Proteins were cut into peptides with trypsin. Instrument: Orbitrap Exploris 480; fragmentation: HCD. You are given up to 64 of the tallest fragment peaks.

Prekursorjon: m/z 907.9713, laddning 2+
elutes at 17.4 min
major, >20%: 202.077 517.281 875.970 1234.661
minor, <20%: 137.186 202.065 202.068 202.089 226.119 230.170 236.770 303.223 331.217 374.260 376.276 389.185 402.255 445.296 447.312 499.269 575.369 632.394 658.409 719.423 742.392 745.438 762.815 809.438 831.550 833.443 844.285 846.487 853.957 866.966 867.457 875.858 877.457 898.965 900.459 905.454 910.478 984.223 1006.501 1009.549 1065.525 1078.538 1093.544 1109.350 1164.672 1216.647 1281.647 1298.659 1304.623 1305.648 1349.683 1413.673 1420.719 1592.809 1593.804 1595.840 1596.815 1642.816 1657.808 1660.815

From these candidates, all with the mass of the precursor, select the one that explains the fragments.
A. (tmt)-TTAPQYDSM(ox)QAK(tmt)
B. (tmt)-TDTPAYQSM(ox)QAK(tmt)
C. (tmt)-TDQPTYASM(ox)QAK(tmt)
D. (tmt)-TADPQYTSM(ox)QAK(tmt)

(tmt)-TADPQYTSM(ox)QAK(tmt), labeled D. Tally of matched b and y ions: 7 for A, 7 for B, 7 for C and 14 for D.

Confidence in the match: almost certain, 99%
Interpreted peaks:
- 376.276: y1 +K(tmt)
- 447.312: y2 +A
- 575.369: y3 +Q
- 809.438: y5 +SM(ox)
- 910.478: y6 +T
- 1298.659: y9 +PQY
- 1413.673: y10 +D
- 331.217: b1 +(tmt)-T
- 402.255: b2 +A
- 517.281: b3 +D
- 742.392: b5 +PQ
- 905.454: b6 +Y
- 1006.501: b7 +T
- 1093.544: b8 +S
- 658.409: y4-CH4SO
- 745.438: y5-CH4SO
- 846.487: y6-CH4SO
- 1009.549: y7-CH4SO
- 1234.661: y9-CH4SO
- 1349.683: y10-CH4SO
- 1420.719: y11-CH4SO
- 499.269: b3-H2O
- 1304.623: b10-CH4SO
- 303.223: a1
- 374.260: a2
- 877.457: a6
- 875.970: p-CH4SO 2+
- 898.965: p-H2O 2+
- 230.170: whole tag